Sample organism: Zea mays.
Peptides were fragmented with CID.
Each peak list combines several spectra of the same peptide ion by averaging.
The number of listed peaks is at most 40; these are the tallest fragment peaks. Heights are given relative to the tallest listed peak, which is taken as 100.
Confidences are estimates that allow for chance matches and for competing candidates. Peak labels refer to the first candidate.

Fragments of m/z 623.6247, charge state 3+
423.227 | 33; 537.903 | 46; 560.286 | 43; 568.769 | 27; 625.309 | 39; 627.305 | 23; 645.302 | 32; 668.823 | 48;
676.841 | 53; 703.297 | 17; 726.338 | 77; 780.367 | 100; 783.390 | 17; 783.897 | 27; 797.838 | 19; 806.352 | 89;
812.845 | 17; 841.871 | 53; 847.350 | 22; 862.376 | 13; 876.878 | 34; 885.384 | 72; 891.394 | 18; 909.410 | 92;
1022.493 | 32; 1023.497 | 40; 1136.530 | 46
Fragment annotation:
| m/z | ion |
|---|---|
| 423.23 | y3 |
| 560.29 | y4 |
| 780.37 | y6 |
| 909.41 | y7 |
| 1022.49 | y8 |
| 1136.53 | y9 |
| 568.77 | y9++ |
| 625.31 | y10++ |
| 668.82 | y11++ |
| 726.34 | y12++ |
| 806.35 | y13++ |
| 537.90 | y13+++ |
| 841.87 | y14++ |
| 885.38 | y15++ |
| 847.35 | b8 |
| 891.39 | y7-H2O |
| 797.84 | y13-NH3++ |
| 876.88 | y15-NH3++ |
| 1023.50 | y8 isotope |
Best hit: VSAC(+57.02)DSLNLEGYHTFR - 99%
Mods: carbamidomethylation on C4
Calculated mass: 1867.8523 Da
Share of listed intensity explained: 82%
Order taken from the database: G11-Y12, T14-R16